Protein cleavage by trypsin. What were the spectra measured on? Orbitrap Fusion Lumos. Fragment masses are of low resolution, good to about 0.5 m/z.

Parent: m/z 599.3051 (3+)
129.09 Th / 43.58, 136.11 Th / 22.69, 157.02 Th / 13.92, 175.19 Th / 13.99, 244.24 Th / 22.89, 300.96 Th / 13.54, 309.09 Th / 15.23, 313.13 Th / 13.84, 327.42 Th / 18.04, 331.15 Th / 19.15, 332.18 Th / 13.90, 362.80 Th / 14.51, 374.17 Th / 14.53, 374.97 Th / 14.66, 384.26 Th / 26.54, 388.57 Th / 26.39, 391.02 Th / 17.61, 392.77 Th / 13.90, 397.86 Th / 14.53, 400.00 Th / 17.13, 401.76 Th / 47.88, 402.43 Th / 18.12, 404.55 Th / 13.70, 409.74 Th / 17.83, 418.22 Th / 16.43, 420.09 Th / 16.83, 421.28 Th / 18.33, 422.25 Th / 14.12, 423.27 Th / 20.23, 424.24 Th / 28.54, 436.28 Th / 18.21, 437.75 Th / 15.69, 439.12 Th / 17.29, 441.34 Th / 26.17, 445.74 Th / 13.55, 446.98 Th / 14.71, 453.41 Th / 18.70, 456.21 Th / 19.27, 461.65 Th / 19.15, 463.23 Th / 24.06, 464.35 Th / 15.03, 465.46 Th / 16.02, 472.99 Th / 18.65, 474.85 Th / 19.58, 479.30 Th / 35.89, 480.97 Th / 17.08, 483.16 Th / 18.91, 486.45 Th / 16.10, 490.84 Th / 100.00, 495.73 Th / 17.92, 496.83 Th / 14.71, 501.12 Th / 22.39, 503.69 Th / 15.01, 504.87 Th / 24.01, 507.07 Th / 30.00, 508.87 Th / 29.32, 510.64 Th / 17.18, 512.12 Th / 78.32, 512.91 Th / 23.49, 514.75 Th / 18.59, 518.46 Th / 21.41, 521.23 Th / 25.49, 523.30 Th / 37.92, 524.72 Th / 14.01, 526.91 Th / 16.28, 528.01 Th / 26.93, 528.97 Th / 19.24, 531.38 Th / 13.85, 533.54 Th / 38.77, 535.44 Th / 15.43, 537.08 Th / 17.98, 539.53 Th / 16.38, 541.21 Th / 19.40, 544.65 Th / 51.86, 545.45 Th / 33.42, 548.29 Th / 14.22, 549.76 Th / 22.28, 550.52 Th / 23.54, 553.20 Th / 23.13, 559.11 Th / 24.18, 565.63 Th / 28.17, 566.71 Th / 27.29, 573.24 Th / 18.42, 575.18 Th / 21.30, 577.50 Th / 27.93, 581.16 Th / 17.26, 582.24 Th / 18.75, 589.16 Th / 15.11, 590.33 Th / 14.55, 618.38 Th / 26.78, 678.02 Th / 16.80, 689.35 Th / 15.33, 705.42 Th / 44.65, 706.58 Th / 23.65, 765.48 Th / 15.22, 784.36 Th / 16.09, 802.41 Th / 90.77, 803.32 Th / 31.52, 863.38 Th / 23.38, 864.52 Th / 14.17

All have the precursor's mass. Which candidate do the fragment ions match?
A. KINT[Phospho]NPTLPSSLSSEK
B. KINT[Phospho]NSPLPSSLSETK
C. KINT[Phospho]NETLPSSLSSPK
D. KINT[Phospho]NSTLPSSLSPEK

The answer is C.

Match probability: 90%
Alternative assignments: KINTNET[Phospho]LPSSLSSPK (5%)
Ion assignments (best match):
y8	802.41
y8²⁺	401.76
y7	705.42
y1-H2O	129.09
y8+i	803.32
y10²⁺	508.87
y6	618.38
y7+i	706.58
y2	244.24
y3	331.15
y4	418.22
y5	531.38